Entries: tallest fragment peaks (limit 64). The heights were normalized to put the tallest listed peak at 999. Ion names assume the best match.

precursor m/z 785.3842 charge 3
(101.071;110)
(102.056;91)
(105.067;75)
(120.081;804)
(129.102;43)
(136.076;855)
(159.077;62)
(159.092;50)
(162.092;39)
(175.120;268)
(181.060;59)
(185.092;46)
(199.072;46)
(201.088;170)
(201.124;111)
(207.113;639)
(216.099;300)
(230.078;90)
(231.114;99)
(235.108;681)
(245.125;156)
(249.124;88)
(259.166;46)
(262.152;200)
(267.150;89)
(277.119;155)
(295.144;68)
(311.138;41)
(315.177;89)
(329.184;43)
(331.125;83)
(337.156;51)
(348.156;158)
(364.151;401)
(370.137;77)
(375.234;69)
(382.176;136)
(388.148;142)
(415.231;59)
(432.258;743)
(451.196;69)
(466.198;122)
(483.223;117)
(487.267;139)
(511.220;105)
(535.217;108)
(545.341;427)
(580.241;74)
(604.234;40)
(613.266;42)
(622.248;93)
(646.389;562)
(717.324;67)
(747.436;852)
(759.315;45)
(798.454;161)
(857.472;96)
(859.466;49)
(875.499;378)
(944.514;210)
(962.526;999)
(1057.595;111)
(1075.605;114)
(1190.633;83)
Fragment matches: y9 962.53, imm(Y) 136.08, y7 747.44, imm(F) 120.08, y4 432.26, b2 235.11, a2 207.11, y6 646.39, y5 545.34, b3 364.15, y8 875.50, internal TN 216.10, y1 175.12, y9-H2O 944.51, y2 262.15, internal AE 201.09, internal AEF 348.16, y2-NH3 245.13, internal EF 277.12, internal GTND 388.15, internal FFS 382.18, a4 483.22, y10 1075.61, y10-H2O 1057.60, internal LS 201.12, imm(Q) 101.07, b4 511.22, imm(E) 102.06, internal ND 230.08, internal FF-CO 267.15, internal EF-CO 249.12, internal TND 331.13, y11 1190.63, y3 375.23, internal FF 295.14, internal GT 159.08, y4-NH3 415.23, internal LSQ 329.18
Peptide matches:
#1 YAEFFSFGTNDLSQTTLGLSR | confident
Error: +3.5 ppm
Intensity explained: 85%
Measured neutral mass: 2353.131 Da
Order not fixed by the main ion series: Y1-A2, F5-N10

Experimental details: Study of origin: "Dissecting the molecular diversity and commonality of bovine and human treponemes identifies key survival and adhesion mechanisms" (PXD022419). Sample conditions: material: cell pellet. Cleavage enzyme: trypsin. The instrument was Q Exactive.